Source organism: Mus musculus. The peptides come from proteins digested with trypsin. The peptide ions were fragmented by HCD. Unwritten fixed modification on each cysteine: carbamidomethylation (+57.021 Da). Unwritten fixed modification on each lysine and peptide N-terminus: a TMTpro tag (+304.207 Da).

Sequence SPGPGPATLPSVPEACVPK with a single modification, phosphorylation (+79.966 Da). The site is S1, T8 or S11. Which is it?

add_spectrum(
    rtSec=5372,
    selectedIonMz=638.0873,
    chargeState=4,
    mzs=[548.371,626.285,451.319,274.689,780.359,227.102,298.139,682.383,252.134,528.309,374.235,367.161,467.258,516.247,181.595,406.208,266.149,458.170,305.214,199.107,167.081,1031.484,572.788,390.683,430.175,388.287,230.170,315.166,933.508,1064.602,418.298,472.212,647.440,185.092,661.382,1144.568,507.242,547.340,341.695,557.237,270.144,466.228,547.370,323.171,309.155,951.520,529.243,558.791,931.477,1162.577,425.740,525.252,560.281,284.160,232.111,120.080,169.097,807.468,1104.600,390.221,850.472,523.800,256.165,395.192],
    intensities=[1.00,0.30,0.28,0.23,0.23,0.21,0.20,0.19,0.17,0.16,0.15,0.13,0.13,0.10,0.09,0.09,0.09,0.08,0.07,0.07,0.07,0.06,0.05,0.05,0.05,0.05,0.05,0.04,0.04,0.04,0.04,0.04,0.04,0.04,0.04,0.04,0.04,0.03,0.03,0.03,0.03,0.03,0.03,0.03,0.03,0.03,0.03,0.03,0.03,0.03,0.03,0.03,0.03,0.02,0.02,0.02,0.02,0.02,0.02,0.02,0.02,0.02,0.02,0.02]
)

Judged by b1 at 472.212, b3 at 626.285 and b5 at 780.359, the fit is to S1 and not to T8. b1 at 472.212, b3 at 626.285 and b5 at 780.359 can be explained by S1 but not by S11. The modification is assigned to S1: S[Phospho]PGPGPATLPSVPEACVPK.

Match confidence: 99%
Matched peaks: 451.319 is y1, 548.371 is y2, 274.689 is y2^2+, 647.440 is y3, 807.468 is y4, 1104.600 is y7, 472.212 is b1, 626.285 is b3, 780.359 is b5, 1162.577 is b9, 528.309 is b3-H3PO4, 682.383 is b5-H3PO4, 850.472 is b7-H3PO4, 951.520 is b8-H3PO4, 1031.484 is b8-H2O, 1064.602 is b9-H3PO4, 1144.568 is b9-H2O, 167.081 is internal PS-H2O, 169.097 is internal PA, 185.092 is internal PS, 199.107 is internal PE-CO, 227.102 is internal PE, 252.134 is internal PGP, 266.149 is internal PSV-H2O, 270.144 is internal PAT, 284.160 is internal PSV, 298.139 is internal PEA, 309.155 is internal PGPG, 323.171 is internal PGPA, 406.208 is internal PGPGP, 458.170 is internal PEAC, 557.237 is internal PEACV, 305.214 is intact tag